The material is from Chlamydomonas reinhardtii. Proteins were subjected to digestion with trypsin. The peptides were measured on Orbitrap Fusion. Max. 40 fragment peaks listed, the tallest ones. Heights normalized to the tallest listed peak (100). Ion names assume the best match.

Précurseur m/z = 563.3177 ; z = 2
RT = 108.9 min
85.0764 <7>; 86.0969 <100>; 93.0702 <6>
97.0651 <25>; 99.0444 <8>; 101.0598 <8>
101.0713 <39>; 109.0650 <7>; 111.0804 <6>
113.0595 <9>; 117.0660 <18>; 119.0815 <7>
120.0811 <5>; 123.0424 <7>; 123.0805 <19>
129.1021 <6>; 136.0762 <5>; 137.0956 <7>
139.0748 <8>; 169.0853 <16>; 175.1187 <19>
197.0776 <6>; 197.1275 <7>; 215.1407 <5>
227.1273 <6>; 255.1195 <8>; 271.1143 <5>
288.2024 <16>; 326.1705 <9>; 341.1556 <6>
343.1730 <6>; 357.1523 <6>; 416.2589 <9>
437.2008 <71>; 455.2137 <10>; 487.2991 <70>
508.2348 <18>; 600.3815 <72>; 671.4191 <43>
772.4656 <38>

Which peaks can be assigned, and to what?
ion	m/z
imm L/I	86.0969
imm Q	101.0713
y1	175.1187
IT-18 internal	197.1275
IT internal	215.1407
y2	288.2024
a3	326.1705
y3	416.2589
b4-18	437.2008
b4	455.2137
y4	487.2991
b5-18	508.2348
y5	600.3815
y6	671.4191
y7	772.4656

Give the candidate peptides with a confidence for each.
[Gln->pyro-Glu]-QEITALAQLR
Posterior probability: 99%

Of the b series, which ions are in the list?
b4.

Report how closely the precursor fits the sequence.
Taking 563.3168 as the calculated m/z, the error equals +1.7 ppm.

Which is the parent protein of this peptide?
Alpha-amylase (CHLRE_08g384750v5, A0A2K3DIB0), residues 426 to 435.

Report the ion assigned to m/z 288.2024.
m/z 288.2024 = y2; the last 2 residues (LR), charge 1+.